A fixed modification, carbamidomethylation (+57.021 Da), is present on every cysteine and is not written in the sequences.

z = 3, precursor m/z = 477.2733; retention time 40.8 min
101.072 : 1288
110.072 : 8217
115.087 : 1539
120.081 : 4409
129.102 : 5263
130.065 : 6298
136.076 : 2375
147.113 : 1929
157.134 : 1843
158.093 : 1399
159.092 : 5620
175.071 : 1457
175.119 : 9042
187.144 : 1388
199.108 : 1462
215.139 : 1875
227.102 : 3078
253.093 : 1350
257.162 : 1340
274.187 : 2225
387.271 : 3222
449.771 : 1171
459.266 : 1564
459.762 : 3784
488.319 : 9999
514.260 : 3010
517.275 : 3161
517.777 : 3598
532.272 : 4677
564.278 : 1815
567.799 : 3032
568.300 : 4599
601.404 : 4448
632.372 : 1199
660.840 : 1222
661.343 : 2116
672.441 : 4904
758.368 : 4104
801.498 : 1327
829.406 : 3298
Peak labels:
175.119: y1
274.187: y2
387.271: y3
488.319: y4
601.404: y5
672.441: y6
449.771: y8++
257.162: b3
532.272: b6
758.368: b8
829.406: b9
158.093: y1-NH3
120.081: b3-H2O++
514.260: b6-H2O
187.144: internal LT-CO
199.108: internal PE-CO
215.139: internal LT
227.102: internal PE
ID: KGASTSPEALTLVR - firm, 99%
Precursor mass error: +3.1 ppm
Matched intensity: 50%
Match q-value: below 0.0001
From protein: Coenzyme A biosynthesis bifunctional protein CoaBC (coaBC, Q1D455)
Precursor neutral mass: 1428.798 Da
Stretches of unproven order: K1-A3, S4-S6, P7-E8

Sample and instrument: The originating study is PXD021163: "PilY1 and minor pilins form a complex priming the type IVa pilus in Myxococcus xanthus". Species of origin: Myxococcus xanthus DK 1622. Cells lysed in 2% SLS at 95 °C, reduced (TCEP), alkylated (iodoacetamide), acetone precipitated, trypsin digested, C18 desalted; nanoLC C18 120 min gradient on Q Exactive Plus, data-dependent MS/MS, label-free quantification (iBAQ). The sample: strain: DK1622 derivative. The digestion used trypsin.